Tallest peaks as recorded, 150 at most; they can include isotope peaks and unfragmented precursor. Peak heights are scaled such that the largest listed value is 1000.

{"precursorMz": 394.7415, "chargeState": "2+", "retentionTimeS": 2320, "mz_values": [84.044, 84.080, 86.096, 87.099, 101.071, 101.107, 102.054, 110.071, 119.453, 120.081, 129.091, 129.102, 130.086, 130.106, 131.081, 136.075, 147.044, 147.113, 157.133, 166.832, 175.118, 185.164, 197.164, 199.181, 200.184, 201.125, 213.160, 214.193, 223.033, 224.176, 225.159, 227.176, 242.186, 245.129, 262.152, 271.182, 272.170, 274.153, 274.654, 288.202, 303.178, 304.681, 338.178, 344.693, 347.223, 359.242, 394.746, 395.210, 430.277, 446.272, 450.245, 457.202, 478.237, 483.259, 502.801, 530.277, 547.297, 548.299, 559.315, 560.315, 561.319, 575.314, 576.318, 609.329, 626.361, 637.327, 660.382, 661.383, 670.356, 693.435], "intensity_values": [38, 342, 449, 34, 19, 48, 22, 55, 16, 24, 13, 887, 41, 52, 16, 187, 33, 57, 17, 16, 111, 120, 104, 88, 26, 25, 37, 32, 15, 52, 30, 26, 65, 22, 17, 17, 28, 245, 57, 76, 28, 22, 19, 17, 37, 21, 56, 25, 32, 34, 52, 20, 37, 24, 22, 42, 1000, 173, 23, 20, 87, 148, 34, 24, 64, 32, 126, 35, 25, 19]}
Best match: KVMAAIR
Confidence: 0.99
Modifications: none; Elemental formula: C34H65N11O8S; Matched intensity: 24%; Precursor neutral mass: 787.468 Da; Order not fixed by the main ion series: none
Interpreted peaks:
y1 175.118
y2 288.202
y3 359.242
y4 430.277
y5 561.319
y6 660.382
y2-NH3 271.182
a1 101.107
parent++ 394.746
immonium K-NH3 84.080
immonium L/I 86.096
immonium L/I iso1 87.099
y6 iso1 661.383

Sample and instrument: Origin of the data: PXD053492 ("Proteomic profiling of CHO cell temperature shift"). Sampled organism(s): Cricetulus griseus. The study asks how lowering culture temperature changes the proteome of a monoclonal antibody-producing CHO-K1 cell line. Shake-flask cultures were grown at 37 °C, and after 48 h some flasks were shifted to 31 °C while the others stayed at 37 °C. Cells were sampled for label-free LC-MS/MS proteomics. The sample: strain: CHO-K1 (monoclonal antibody producing); material: cells; medium: SFM-II; treatment: temperature shift to 31 °C. Protease for the digest: trypsin. The measurements used Orbitrap Eclipse as the mass spectrometer and HCD for fragmentation.